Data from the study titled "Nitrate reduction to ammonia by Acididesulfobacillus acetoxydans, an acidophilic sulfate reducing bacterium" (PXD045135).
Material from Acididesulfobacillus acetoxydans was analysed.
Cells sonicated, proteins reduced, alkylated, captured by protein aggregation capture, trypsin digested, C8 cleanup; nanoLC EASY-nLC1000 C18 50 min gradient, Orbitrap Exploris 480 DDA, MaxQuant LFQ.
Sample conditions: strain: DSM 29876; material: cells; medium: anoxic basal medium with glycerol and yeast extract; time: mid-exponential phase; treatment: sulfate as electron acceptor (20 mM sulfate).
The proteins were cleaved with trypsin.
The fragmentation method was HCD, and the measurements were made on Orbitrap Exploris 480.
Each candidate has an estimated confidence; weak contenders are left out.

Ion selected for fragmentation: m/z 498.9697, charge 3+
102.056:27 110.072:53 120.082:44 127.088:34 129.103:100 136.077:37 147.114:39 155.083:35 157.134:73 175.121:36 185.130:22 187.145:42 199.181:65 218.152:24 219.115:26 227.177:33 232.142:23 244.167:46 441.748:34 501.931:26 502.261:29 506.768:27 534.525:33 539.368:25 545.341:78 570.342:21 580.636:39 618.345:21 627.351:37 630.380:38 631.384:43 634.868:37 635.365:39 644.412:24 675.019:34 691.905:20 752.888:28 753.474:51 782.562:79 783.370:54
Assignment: ILEDNGAPIKIIAK, probability 90%
Modified residues: none | Elemental formula: C68H119N17O20 | Cleavages seen: 4 of 13 | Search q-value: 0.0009 | Precursor neutral mass: 1493.887 Da
Assigned peaks:
| m/z | ion |
|---|---|
| 102.056 | immonium E |
| 129.103 | y1-H2O |
| 147.114 | y1 |
| 199.181 | a2 |
| 218.152 | y2 |
| 227.177 | b2 |
| 630.380 | b12-H2O^2+ |
| 634.868 | y12^2+ |
| 635.365 | y12^2+ 13C |
| 782.562 | y7 |